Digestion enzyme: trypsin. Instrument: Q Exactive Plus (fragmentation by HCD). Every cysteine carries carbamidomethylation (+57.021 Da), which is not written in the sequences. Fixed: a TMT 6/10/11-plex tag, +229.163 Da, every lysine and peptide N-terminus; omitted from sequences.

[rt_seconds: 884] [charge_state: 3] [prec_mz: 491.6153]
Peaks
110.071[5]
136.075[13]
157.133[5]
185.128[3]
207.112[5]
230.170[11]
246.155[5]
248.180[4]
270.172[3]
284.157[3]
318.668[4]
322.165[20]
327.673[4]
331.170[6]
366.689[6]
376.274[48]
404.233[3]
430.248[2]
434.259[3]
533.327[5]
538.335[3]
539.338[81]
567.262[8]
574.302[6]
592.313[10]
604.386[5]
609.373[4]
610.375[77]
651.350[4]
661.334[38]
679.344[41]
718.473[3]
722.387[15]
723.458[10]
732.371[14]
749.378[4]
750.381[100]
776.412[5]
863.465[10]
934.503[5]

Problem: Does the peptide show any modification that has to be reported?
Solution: Nope.

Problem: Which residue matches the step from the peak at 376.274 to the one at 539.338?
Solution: The separation is 163.064, consistent with tyrosine (Y) at residue mass 163.063.

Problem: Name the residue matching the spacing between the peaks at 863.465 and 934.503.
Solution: With a residue mass of 71.037, alanine (A) matches the gap of 71.038.

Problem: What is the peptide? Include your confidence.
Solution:
1. SSSTSAIAYK | confident

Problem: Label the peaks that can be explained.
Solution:
* 136.075 = imm. Y
* 157.133 = internal AI-CO
* 185.128 = internal AI
* 230.170 = cleaved tag
* 270.172 = y2++
* 376.274 = y1
* 404.233 = b2
* 539.338 = y2
* 574.302 = b4-H2O
* 592.313 = b4
* 610.375 = y3
* 651.350 = a5
* 661.334 = b5-H2O
* 679.344 = b5
* 722.387 = a6
* 723.458 = y4
* 732.371 = b6-H2O
* 750.381 = b6
* 863.465 = b7
* 934.503 = b8